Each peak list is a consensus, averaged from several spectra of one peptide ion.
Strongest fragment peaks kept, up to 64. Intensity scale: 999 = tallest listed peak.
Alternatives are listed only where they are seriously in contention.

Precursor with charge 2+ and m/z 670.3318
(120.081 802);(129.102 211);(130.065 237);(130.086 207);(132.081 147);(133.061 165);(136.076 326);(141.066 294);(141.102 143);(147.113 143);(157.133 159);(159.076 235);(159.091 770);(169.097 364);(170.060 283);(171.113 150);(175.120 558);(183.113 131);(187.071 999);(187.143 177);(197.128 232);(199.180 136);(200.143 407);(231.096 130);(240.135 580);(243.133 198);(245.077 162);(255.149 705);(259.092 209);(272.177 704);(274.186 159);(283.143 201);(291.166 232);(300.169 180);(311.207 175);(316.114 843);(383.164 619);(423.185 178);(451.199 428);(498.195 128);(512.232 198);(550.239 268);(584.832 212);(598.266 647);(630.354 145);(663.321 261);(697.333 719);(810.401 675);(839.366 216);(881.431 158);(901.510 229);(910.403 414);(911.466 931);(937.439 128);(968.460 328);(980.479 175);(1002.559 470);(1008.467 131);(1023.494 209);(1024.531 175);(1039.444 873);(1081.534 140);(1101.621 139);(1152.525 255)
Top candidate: ADEITIVFC(cam)GSK
Probability correct: 0.99
Mods: carbamidomethylation on C9
Elemental formula: C58H94N14O20S
Protein match: Putative symporter YfeH (yfeH, P39836)
Order not shown by the fragments: A1-D2, T5-I6, G10-S11
Assignments: 187.071 (b2) | 911.466 (y8) | 316.114 (b3) | 120.081 (imm F) | 697.333 (y6) | 598.266 (y5) | 451.199 (y4) | 159.076 (a2) | 291.166 (y3) | 129.102 (y1-H2O) | 130.086 (y1-NH3) | 512.232 (b5-H2O) | 147.113 (y1)

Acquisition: The sample derives from Escherichia coli. Fragmentation was done with HCD.